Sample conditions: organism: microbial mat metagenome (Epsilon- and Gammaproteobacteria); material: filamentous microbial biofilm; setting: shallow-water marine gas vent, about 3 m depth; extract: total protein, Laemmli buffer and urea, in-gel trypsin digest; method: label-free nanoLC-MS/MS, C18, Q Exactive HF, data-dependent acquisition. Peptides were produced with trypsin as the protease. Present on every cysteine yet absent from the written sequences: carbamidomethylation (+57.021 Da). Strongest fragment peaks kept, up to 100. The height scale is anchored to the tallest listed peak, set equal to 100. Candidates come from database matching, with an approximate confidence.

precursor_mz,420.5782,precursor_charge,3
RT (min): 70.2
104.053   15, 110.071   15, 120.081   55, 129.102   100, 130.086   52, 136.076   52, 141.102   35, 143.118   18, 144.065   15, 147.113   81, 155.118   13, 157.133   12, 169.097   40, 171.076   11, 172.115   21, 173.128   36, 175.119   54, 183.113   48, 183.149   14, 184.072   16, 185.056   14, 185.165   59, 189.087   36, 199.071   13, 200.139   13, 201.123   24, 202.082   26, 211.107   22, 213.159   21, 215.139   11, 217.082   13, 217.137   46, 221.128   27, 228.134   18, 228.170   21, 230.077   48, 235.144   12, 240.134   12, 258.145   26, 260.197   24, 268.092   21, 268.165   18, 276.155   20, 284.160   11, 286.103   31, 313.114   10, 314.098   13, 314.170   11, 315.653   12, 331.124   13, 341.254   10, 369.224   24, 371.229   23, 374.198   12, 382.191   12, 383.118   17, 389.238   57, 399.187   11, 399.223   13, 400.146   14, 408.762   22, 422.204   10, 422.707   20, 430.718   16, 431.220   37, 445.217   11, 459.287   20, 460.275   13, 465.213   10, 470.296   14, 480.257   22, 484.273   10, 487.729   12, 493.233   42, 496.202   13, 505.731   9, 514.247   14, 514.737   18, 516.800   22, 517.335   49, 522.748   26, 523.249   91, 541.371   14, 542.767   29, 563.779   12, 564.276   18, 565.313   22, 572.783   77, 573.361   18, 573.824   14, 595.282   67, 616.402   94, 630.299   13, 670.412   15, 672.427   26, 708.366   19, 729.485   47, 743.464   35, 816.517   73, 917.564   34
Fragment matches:
* 129.102 = y1-H2O
* 616.402 = y5
* 147.113 = y1
* 816.517 = y7
* 389.238 = y3
* 130.086 = y1-NH3
* 517.335 = y4
* 917.564 = y8
* 258.145 = y2-H2O
* 371.229 = y3-H2O
* 211.107 = b2-NH3
* 408.762 = y7++
* 565.313 = y10-NH3++
* 516.800 = y9++
* 459.287 = y8++
* 276.155 = y2
* 228.134 = b2
* 573.824 = y10++
* 470.296 = internal VKLE
* 200.139 = a2
* 331.124 = internal NDT
* 313.114 = internal NDT-H2O
* 484.273 = b9-NH3++
* 341.254 = internal VKL
Matches:
- LNDTTVVKLEK - very strong, 99%
Bonds covered: 9 of 10; Neutral mass: 1258.713 Da; Order not fixed by the main ion series: T5-V6